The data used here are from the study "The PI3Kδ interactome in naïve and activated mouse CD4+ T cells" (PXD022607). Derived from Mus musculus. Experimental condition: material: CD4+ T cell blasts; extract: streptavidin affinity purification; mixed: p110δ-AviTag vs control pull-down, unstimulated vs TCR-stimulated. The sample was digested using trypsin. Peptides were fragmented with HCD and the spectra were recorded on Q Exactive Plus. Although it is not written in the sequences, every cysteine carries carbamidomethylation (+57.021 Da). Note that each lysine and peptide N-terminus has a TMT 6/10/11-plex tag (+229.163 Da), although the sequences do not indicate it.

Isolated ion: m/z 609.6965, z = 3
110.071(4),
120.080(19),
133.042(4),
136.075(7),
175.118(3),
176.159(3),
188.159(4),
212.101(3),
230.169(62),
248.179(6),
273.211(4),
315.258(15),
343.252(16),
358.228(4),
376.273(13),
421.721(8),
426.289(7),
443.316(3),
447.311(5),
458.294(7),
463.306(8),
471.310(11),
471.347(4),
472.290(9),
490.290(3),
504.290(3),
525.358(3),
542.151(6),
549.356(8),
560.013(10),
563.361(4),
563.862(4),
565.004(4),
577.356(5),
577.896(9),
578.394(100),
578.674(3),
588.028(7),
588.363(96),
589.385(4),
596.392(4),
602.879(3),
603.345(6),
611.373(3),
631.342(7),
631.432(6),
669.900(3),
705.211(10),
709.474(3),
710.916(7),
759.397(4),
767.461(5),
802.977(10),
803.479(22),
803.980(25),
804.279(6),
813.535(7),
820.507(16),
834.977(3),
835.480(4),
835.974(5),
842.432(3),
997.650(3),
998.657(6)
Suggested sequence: LM(ox)CKPIFSK
Certainty: very high, 99%
Close rivals: nothing close
Chemical formula: C75[13C]12H146N15[15N]3O19S2 | Monoisotopic mass: 1826.0767 Da | Precursor mass error: -4.9 ppm | Bonds covered: 6 of 8 | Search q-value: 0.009 | Precursor neutral mass: 1826.068 Da
Annotated peaks:
- 120.08: imm(F)
- 133.04: imm(C(cam))
- 230.17: cleaved tag
- 315.26: a1
- 343.25: b1
- 376.27: y1
- 426.29: b2-CH4SO
- 463.31: y2
- 490.29: b2
- 504.29: b4^2
- 588.36: prec-CH4SO^3
- 589.39: y6^2
- 803.48: y5-NH3
- 820.51: y5